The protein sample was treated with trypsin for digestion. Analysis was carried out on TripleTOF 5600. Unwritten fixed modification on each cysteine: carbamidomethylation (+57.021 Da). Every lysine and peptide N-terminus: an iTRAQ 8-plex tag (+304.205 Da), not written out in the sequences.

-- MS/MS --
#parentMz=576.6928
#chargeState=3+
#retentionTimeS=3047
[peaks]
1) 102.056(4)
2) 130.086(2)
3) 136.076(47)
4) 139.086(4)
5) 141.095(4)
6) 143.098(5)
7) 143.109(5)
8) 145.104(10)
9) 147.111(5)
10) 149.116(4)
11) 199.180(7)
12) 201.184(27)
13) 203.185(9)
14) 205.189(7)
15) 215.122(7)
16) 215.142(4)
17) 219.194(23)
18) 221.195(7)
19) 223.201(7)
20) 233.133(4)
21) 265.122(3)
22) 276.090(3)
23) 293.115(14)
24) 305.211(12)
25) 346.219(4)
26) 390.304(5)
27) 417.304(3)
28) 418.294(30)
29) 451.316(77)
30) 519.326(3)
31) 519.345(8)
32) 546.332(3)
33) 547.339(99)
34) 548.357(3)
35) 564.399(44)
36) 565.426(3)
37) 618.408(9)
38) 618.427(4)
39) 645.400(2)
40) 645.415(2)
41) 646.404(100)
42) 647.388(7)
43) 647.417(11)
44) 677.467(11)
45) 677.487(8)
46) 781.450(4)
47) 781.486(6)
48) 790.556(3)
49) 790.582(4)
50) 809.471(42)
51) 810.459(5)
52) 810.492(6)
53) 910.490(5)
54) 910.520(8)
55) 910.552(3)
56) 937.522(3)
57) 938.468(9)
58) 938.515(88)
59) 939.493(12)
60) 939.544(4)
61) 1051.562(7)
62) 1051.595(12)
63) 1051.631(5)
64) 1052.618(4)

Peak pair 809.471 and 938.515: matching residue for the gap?
The gap comes to 129.044. The residue that fits is glutamate (E), residue mass 129.043.

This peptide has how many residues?
9 amino acid residues.

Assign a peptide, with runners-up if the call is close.
LEVYELLLK - 0.99

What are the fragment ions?
451.316 y1, 564.399 y2, 677.487 y3, 790.582 y4, 418.294 b1, 547.339 b2, 646.404 b3, 809.471 b4, 938.515 b5, 1051.595 b6, 647.388 y8-17(2+), 390.304 a1, 519.345 a2, 618.408 a3, 910.520 a5, 293.115 int YE, 102.056 immonium E, 136.076 immonium Y, 305.211 intact tag

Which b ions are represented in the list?
b1, b2, b3, b4, b5 and b6.